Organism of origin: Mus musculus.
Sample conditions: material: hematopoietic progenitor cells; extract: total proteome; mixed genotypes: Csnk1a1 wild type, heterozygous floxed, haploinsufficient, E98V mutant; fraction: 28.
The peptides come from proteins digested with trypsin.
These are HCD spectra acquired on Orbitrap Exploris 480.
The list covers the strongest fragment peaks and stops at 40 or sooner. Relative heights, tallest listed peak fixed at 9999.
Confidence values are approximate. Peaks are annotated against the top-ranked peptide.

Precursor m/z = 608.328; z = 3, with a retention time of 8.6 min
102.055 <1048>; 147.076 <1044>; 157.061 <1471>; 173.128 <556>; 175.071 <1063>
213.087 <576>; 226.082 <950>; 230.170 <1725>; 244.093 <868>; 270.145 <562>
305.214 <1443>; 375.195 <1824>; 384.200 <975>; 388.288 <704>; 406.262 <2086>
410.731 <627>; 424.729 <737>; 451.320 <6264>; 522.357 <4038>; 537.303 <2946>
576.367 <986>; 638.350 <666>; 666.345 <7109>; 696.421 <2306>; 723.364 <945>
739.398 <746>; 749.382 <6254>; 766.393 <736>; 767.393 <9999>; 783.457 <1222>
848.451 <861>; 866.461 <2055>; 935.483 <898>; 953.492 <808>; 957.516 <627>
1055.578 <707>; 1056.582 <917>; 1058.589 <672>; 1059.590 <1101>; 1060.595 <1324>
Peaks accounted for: 451.320: y1 +K(+304.21); 522.357: y2 +A; 696.421: y4 +SS; 783.457: y5 +S; 957.516: y7 +SS; 1056.582: y8 +V; 406.262: b1 +(+304.21)-T; 537.303: b2 +M; 666.345: b3 +E; 767.393: b4 +T; 866.461: b5 +V; 953.492: b6 +S; 749.382: b4-H2O; 848.451: b5-H2O; 935.483: b6-H2O; 638.350: a3; 739.398: a4; 147.076: internal SS-CO; 157.061: internal SS-H2O; 175.071: internal SS; 102.055: immonium E; 305.214: cleaved tag
Shortlist:
#1 (+304.21)-TMETVSSSSSAK(+304.21), probability 99%
Molecular formula: C63[13C]14H133N15[15N]4O28S; Share of listed intensity explained: 77%; Bonds covered: 10 of 11; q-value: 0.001; Measured neutral mass: 1821.962 Da